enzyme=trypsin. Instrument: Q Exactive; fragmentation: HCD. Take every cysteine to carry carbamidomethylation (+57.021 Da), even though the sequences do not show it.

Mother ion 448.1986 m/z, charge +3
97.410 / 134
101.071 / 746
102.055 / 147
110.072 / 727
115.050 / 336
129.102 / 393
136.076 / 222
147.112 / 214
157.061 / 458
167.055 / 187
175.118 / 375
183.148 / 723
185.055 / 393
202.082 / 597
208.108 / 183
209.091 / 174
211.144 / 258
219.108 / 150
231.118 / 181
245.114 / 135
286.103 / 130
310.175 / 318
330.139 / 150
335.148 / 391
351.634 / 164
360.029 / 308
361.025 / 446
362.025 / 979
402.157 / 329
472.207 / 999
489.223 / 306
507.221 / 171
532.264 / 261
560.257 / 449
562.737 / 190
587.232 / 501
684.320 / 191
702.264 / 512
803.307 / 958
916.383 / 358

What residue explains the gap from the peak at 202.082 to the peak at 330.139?
That is a gap of 128.057, so it matches glutamine (Q) (residue mass 128.059).

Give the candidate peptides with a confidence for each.
SNQPLTDDHCR
ID confidence: 99%
Lower-ranked matches: nothing close

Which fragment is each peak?
  175.118 y1
  335.148 y2
  472.207 y3
  587.232 y4
  702.264 y5
  351.634 y5(2+)
  803.307 y6
  402.157 y6(2+)
  916.383 y7
  507.221 y8(2+)
  202.082 b2
  330.139 b3
  562.737 y9-17(2+)
  185.055 b2-17
  183.148 internal PL-28
  211.144 internal PL
  101.071 immonium Q
  110.072 immonium H

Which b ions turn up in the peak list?
b2 and b3.